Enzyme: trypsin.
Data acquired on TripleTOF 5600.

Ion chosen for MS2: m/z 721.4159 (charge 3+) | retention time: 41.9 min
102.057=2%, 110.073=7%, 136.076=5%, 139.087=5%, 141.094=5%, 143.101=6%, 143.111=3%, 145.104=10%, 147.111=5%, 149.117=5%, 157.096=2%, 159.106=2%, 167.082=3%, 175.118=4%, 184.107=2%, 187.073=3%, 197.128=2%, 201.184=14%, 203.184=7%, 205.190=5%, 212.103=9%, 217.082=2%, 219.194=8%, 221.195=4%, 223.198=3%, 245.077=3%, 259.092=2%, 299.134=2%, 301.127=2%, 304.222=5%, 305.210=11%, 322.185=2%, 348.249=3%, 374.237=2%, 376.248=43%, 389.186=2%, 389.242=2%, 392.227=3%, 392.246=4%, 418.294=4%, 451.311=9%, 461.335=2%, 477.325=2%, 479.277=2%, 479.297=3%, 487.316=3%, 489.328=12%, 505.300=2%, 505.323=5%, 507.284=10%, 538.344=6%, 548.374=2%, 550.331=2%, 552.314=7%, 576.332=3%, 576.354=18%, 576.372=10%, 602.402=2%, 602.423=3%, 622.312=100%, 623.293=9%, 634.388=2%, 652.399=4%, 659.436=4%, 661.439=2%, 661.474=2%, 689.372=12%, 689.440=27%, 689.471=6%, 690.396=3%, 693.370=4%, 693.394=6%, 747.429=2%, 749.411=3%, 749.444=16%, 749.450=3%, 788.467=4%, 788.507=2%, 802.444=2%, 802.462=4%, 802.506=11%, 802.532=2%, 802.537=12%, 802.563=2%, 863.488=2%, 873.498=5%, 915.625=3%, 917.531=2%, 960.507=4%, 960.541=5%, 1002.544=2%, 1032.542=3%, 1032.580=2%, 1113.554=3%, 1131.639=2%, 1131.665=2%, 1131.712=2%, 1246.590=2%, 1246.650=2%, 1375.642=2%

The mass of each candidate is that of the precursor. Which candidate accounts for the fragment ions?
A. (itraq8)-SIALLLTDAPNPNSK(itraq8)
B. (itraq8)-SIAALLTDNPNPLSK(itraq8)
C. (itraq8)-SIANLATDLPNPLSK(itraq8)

The answer is A.

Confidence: fairly high, 90%
Ions assigned:
b4+ 689.440
y4+ 749.444
tag ion 305.210
b3+ 576.372
y7-H2O++ 507.284
y1+ 451.311
y2+ 538.344
y6+ 960.541
b2+ 505.323
y3+ 652.399
b1+ 392.246
b6+ 915.625
b2-H2O+ 487.316
y3-H2O+ 634.388
a3+ 548.374
b5+ 802.532
y5+ 863.488
b8+ 1131.712
a2+ 477.325